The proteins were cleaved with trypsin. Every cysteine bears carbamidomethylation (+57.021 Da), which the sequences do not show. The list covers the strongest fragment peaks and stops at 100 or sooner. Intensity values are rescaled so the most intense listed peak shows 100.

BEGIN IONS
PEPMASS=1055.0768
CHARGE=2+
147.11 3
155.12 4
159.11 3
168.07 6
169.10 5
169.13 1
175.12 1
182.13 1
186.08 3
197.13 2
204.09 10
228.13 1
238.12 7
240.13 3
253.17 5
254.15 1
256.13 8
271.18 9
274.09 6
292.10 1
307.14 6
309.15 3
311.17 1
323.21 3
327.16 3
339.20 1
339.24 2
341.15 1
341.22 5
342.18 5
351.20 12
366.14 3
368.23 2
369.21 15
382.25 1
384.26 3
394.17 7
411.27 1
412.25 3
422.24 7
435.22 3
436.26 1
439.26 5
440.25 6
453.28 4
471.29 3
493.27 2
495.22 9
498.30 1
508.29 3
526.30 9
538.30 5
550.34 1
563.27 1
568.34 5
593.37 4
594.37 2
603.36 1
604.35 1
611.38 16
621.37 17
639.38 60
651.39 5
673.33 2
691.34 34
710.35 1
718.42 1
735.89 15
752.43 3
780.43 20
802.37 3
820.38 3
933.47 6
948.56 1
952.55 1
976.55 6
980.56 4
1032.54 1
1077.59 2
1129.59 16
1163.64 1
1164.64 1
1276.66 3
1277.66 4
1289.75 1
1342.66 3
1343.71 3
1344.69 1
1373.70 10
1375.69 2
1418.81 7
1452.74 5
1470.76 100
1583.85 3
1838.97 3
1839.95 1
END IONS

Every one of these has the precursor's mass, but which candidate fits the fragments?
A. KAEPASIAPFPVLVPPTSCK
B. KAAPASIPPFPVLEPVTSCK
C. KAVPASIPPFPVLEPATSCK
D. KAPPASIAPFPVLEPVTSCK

B: KAAPASIPPFPVLEPVTSCK.

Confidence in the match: very strong
Ion assignments: 147.11 is y(1)+, 169.10 is internal AP, 169.13 is internal PV-CO, 182.13 is b(2)-H2O+, 197.13 is internal PV, 238.12 is internal PAS-H2O, 240.13 is internal AAP, 253.17 is b(3)-H2O+, 254.15 is b(3)-NH3+, 256.13 is internal PAS, 271.18 is b(3)+, 307.14 is y(2)+, 311.17 is internal AAPA, 327.16 is internal APAS, 342.18 is internal PPF, 351.20 is b(4)-NH3+, 368.23 is b(4)+, 369.21 is internal PASI, 394.17 is y(3)+, 411.27 is a(5)+, 422.24 is b(5)-NH3+, 439.26 is b(5)+, 495.22 is y(4)+, 498.30 is a(6)+, 508.29 is b(6)-H2O+, 526.30 is b(6)+, 538.30 is internal PPFPV, 611.38 is a(7)+, 621.37 is b(7)-H2O+, 639.38 is b(7)+, 651.39 is internal PPFPVL, 673.33 is y(6)-H2O+, 691.34 is y(6)+, 718.42 is b(8)-H2O+, 735.89 is y(13)++, 802.37 is y(7)-H2O+, 820.38 is y(7)+, 933.47 is y(8)+, 980.56 is b(10)+, 1032.54 is y(9)+, 1077.59 is b(11)+, 1129.59 is y(10)+, 1276.66 is y(11)+, 1277.66 is y(11)+ isotope, 1289.75 is b(13)+, 1373.70 is y(12)+, 1418.81 is b(14)+, 1452.74 is y(13)-H2O+, 1470.76 is y(13)+, 1583.85 is y(14)+, 1838.97 is y(17)+